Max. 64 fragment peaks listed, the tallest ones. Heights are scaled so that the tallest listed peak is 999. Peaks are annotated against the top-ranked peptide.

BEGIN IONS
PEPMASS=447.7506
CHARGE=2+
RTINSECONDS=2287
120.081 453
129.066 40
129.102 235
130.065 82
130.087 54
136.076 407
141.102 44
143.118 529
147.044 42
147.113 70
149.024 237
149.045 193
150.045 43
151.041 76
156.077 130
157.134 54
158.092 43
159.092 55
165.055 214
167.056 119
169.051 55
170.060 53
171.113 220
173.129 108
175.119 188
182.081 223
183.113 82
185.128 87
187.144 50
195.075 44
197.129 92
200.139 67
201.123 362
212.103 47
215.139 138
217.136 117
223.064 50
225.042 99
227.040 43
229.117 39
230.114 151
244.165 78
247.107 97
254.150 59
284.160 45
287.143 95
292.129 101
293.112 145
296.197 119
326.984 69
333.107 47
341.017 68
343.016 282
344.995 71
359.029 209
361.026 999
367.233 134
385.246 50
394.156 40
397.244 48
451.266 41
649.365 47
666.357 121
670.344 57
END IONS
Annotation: y1 +Y at 182.081, b2 +AV at 171.113, b4 +LT at 385.246, y2-H2O at 292.129, y2-NH3 at 293.112, y3-NH3 at 394.156, b4-H2O at 367.233, a2 at 143.118, imm(Y) at 136.076
Suggested sequence: AVLTVTQY, about even, 55%

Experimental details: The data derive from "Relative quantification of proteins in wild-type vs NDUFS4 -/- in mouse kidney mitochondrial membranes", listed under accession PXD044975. Organism: Mus musculus. Experimental condition: material: kidney mitochondrial membranes; genotype: Ndufs4 knockout (-/-); health: Leigh syndrome model; time: age 4-5 weeks. Digestion: trypsin. Instrument: Q Exactive HF, HCD.